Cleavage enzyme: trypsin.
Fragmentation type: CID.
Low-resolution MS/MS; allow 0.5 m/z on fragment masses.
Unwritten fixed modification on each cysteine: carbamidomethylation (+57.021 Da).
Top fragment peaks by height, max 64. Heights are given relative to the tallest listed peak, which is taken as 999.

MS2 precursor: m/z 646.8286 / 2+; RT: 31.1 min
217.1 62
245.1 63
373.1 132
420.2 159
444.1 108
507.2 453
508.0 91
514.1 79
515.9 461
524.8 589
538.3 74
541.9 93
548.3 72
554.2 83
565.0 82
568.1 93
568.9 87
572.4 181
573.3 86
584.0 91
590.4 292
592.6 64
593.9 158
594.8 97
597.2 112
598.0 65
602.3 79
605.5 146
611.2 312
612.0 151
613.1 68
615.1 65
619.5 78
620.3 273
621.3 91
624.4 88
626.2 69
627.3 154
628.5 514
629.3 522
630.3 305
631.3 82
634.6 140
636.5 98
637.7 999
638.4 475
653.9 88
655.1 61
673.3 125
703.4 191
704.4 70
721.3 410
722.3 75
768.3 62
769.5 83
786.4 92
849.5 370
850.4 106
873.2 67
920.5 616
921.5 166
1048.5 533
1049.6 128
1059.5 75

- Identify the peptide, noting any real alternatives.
  IMQAQTLSDASK, very high, 99%

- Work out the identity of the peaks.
  245.1 = b2, 373.1 = b3, 420.2 = y4, 444.1 = b4, 507.2 = y5, 508.0 = y5 isotope, 524.8 = y10^2+, 554.2 = b5-18, 572.4 = b5, 573.3 = b5 isotope, 590.4 = y11^2+, 602.3 = y6-18, 620.3 = y6, 621.3 = y6 isotope, 637.7 = prec-18^2+, 673.3 = b6, 721.3 = y7, 722.3 = y7 isotope, 768.3 = b7-18, 786.4 = b7, 849.5 = y8, 850.4 = y8 isotope, 920.5 = y9, 921.5 = y9 isotope, 1048.5 = y10, 1049.6 = y10 isotope, 1059.5 = b10